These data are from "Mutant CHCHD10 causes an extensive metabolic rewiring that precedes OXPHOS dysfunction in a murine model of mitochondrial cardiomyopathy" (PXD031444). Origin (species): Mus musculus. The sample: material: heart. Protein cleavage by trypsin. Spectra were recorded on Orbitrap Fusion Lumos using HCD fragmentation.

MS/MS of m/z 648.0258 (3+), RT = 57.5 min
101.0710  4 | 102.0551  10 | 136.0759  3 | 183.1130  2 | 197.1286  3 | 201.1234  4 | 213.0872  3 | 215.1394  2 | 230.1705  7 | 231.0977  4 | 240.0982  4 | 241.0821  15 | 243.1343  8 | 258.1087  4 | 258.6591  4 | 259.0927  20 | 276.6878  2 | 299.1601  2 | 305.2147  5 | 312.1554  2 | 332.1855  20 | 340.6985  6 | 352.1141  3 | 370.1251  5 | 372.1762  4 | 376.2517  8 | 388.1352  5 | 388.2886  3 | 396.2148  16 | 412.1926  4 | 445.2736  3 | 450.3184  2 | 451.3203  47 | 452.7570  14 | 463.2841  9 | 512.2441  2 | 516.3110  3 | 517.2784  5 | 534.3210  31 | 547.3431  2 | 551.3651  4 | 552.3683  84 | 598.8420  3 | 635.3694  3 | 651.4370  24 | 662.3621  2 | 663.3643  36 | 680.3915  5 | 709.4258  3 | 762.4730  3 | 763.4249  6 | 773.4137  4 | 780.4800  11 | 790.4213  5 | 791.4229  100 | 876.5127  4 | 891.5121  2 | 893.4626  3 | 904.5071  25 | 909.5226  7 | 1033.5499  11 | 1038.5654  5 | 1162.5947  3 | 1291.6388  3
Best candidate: (tmtpro)-ASAEQIEEEVTK(tmtpro)
Est. probability: 99%
Molecular formula: C71[13C]14H142N16[15N]4O30
Precursor error: +0.2 ppm
Explained intensity: 81%
Bond coverage: 11 of 11
Protein match: Histidine--tRNA ligase, cytoplasmic (Hars1, Q61035)
Location: 26-37
Organism: Mus musculus
Observed mass: 1941.056 Da
Interpreted peaks: {"y1": 451.3203, "y2": 552.3683, "y2^2+": 276.6878, "y3": 651.4370, "y4": 780.4800, "y5": 909.5226, "y6": 1038.5654, "b1": 376.2517, "b2": 463.2841, "b3": 534.3210, "b4": 663.3643, "b5": 791.4229, "b6": 904.5071, "b7": 1033.5499, "b8": 1162.5947, "b9": 1291.6388, "y4-H2O": 762.4730, "y5-H2O": 891.5121, "b2-H2O": 445.2736, "b3-H2O": 516.3110, "b5-H2O": 773.4137, "a4": 635.3694, "a5": 763.4249, "a6": 876.5127, "internal VT-H2O": 183.1130, "internal VT": 201.1234, "internal IE-CO": 215.1394, "internal EE-CO": 231.0977, "internal EQ-H2O": 240.0982, "internal EE-H2O": 241.0821, "internal IE": 243.1343, "internal EQ": 258.1087, "internal EE": 259.0927, "internal EEE-H2O": 370.1251, "internal IEE": 372.1762, "internal EEE": 388.1352, "imm Q": 101.0710, "imm E": 102.0551, "tag ion": 305.2147}